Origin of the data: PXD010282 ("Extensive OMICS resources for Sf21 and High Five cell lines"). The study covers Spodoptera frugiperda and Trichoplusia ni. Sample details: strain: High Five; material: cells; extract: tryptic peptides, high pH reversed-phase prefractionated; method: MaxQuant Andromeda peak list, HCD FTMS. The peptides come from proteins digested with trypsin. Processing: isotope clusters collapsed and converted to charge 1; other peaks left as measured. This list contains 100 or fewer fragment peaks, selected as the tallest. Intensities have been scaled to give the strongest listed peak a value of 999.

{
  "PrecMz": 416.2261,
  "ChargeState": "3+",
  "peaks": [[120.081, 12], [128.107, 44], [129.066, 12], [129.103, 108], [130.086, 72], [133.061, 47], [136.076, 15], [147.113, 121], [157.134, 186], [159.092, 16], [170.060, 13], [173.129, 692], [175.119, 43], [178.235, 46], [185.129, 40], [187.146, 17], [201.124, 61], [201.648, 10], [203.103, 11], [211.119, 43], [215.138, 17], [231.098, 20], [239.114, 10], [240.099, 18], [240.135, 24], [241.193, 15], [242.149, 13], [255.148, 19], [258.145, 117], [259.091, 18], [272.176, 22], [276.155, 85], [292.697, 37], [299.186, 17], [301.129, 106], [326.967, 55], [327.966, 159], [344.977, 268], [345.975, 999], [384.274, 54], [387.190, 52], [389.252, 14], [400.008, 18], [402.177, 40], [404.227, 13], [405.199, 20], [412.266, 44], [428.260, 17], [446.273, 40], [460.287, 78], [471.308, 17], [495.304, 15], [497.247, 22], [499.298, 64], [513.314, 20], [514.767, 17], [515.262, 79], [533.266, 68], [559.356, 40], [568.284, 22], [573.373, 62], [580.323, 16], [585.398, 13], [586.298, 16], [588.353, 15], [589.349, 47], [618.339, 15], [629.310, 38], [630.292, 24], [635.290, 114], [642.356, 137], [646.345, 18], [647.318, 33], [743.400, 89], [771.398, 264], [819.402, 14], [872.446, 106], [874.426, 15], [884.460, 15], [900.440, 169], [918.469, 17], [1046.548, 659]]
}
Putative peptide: SIARAITEEEK
Estimated probability: 99%
Other contenders: none close
Chemical formula: C52H91N15O20
Calculated monoisotopic mass: 1245.6565 Da
Error: -0.0 ppm
Share of listed intensity explained: 38%
Cleavages seen: 8 of 10
Order taken from the database: A3-R4, T7-E8
Annotated peaks: 173.129 a2; 1046.548 y9; 147.113 y1; 258.145 y2-H2O; 635.290 y5; 129.103 y1-H2O; 276.155 y2; 515.262 y9-NH3(2+); 130.086 y1-NH3; 499.298 b5; 201.124 b2; 387.190 y3-H2O; 412.266 int IARA; 405.199 y3; 428.260 b4; 514.767 y9-H2O(2+); 471.308 a5; 580.323 y10(2+); 819.402 y7; 203.103 y3(2+)